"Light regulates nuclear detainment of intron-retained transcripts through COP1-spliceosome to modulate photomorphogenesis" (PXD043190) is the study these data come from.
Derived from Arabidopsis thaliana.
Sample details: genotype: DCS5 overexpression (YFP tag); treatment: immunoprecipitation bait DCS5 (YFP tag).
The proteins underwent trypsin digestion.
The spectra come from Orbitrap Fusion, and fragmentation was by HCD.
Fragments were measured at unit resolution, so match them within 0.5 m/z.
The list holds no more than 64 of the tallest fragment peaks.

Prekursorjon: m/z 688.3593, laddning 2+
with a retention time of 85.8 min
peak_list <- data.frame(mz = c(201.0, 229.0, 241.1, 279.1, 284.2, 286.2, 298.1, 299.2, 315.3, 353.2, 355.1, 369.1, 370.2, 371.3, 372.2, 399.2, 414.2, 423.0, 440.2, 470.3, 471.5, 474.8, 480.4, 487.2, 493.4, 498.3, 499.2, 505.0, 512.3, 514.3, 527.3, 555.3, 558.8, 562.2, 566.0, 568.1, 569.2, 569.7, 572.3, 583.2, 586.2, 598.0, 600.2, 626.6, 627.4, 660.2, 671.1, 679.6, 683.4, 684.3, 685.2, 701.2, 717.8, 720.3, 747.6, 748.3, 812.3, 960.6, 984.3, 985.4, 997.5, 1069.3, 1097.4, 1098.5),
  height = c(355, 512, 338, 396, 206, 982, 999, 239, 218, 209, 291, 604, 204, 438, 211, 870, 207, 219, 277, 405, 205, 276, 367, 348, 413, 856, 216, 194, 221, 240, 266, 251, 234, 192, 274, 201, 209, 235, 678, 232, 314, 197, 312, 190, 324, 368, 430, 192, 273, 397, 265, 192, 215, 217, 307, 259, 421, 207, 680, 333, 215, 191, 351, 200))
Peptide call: DLGLVGEQGDIIF [confident, 99%]
PTMs: none
Calculated mass: 1374.7031 Da
Backbone bonds with an ion: 9 of 12
Measured neutral mass: 1374.704 Da
Fragment annotation: 279.1 (y2+); 229.0 (b2+); 286.2 (b3+); 399.2 (b4+); 498.3 (b5+); 555.3 (b6+); 684.3 (b7+); 812.3 (b8+); 984.3 (b10+); 1097.4 (b11+); 201.0 (a2+); 470.3 (a5+); 679.6 (p-H2O++); 499.2 (b5+ iso1); 985.4 (b10+ iso1); 1098.5 (b11+ iso1)